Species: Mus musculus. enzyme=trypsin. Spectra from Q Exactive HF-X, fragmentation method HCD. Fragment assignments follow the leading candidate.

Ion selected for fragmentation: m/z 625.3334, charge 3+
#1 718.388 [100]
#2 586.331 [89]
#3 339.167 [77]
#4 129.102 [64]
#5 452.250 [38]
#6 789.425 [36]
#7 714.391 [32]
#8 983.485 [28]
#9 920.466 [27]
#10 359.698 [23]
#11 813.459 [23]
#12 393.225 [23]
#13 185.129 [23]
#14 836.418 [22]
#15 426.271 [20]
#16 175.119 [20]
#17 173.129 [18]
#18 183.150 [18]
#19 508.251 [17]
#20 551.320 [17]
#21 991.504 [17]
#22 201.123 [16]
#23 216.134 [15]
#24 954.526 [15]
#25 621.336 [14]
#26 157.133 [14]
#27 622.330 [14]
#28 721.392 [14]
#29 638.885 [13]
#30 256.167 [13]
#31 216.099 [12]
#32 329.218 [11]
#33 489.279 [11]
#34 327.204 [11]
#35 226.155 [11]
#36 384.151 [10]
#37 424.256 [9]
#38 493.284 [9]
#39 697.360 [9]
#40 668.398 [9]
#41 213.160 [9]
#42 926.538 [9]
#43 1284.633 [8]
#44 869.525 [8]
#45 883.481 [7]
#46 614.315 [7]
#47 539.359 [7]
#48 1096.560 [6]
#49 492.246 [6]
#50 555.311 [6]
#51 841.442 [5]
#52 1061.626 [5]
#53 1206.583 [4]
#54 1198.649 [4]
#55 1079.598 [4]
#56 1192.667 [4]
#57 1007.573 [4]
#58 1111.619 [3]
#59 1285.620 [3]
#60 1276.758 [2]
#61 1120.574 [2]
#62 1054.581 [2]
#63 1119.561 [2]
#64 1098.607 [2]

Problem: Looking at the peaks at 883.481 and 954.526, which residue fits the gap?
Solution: The residue matching the gap of 71.045 is alanine (A), residue mass 71.037.

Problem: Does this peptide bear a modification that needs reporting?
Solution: Modifications to report: none.

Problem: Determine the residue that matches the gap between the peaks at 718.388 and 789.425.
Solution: The separation is 71.037, consistent with alanine (A) at residue mass 71.037.

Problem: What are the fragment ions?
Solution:
175.119 → y1 +R
393.225 → y3 +AF
508.251 → y4 +D
621.336 → y5 +L
718.388 → y6 +P
359.698 → y6²⁺
789.425 → y7 +A
920.466 → y8 +M
991.504 → y9 +A
1119.561 → y10 +Q
1206.583 → y11 +S
185.129 → b2 +LA
256.167 → b3 +A
327.204 → b4 +A
426.271 → b5 +V
539.359 → b6 +L
668.398 → b7 +E
883.481 → b9 +SQ
954.526 → b10 +A
157.133 → a2
1120.574 → y10 13C

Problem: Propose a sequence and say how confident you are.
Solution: LAAAVLESQAMAPLDAFR
Reliability: 0.99

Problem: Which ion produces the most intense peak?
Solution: The identity of the m/z 718.388 peak is y6: the last 6 residues (PLDAFR), charge 1+.

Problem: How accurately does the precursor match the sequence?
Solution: From the calculated m/z, 625.3329, an error of +0.9 ppm follows.

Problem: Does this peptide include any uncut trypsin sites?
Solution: Count: 0.

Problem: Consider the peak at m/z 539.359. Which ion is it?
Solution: mz=539.359; ion=b6; description=the first 6 residues (LAAAVL), charge 1+